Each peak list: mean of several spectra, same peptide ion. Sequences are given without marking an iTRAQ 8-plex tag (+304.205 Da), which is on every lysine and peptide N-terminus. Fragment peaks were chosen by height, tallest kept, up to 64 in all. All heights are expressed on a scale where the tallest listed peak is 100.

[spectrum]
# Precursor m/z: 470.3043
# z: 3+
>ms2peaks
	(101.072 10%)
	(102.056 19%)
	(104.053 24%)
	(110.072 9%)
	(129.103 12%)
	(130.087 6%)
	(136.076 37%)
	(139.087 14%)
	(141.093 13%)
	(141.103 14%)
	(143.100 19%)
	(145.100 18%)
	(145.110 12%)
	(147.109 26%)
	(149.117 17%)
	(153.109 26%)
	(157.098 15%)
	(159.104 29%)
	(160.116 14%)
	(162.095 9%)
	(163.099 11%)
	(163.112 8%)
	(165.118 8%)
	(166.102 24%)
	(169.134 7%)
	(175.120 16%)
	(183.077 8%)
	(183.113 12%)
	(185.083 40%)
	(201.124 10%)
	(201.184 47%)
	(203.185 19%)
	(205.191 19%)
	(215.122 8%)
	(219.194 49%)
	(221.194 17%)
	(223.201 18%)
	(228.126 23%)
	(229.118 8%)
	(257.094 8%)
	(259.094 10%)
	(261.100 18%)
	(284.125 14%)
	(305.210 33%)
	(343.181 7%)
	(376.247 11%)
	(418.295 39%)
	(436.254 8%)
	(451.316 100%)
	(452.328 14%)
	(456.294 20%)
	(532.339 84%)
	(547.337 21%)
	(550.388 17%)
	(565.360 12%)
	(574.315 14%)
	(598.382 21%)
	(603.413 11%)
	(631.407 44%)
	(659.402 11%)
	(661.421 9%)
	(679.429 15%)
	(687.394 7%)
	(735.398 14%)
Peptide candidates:
- LNVVEVK (very strong)
Calculated monoisotopic mass: 1407.8911 Da; Share of listed intensity explained: 31%; Taxon: Escherichia coli; Residues the ladder does not order: none
Matched peaks: 102.06 (E immonium) | 305.21 (whole tag) | 418.30 (b1+) | 451.32 (y1+) | 452.33 (y1+ M+1) | 532.34 (b2+) | 550.39 (y2+) | 603.41 (a3+) | 631.41 (b3+) | 661.42 (y3-H2O+) | 679.43 (y3+)

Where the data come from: The sample was sourced from Escherichia coli. MS2 fragmentation method: HCD.